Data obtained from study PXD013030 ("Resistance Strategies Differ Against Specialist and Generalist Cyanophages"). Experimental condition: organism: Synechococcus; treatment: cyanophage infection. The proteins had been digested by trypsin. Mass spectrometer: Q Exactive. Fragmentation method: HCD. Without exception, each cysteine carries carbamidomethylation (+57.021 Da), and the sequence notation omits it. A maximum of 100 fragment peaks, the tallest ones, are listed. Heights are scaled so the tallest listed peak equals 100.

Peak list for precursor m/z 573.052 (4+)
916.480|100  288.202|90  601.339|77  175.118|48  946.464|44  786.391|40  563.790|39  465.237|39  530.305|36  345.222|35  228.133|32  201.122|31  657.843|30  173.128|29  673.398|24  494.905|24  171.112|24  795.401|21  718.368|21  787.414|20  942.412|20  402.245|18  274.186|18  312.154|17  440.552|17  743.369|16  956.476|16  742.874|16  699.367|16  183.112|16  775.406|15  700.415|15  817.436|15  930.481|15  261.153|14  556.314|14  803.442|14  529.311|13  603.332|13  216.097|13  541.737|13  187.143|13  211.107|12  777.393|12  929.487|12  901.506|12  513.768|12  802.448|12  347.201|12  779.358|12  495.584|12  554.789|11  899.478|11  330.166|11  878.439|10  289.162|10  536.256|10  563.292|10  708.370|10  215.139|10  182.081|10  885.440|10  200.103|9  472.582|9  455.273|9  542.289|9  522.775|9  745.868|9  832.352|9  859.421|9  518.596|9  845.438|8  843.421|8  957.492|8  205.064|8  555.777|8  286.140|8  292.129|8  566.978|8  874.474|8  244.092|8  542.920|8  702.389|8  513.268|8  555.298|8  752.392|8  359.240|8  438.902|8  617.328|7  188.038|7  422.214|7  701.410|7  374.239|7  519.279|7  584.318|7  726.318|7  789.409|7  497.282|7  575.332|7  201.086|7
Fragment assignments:
| m/z | ion |
|---|---|
| 175.118 | y_1 |
| 289.162 | y_2 |
| 402.245 | y_3 |
| 438.902 | b_12^3 |
| 455.273 | b_4 |
| 472.582 | b_13^3 |
| 497.282 | b_9-H2O^2 |
| 530.305 | y_4 |
| 584.318 | y_5-NH3 |
| 601.339 | y_5 |
| 657.843 | b_12^2 |
| 699.367 | b_13-H2O^2 |
| 700.415 | y_6 |
| 708.370 | b_13^2 |
| 742.874 | b_14-H2O^2 |
| 743.369 | b_14-NH3^2 |
| 786.391 | b_15-H2O^2 |
| 795.401 | b_15^2 |
| 874.474 | y_8 |
Best hit: RKP(ox)GKPMLSSTDTSSVAQLNR
How sure: tentative
Other possibilities: RKPGKPM(ox)LSSTDTSSVAQLNR (speculative)
The fragments leave the site open.
Measured neutral mass: 2288.179 Da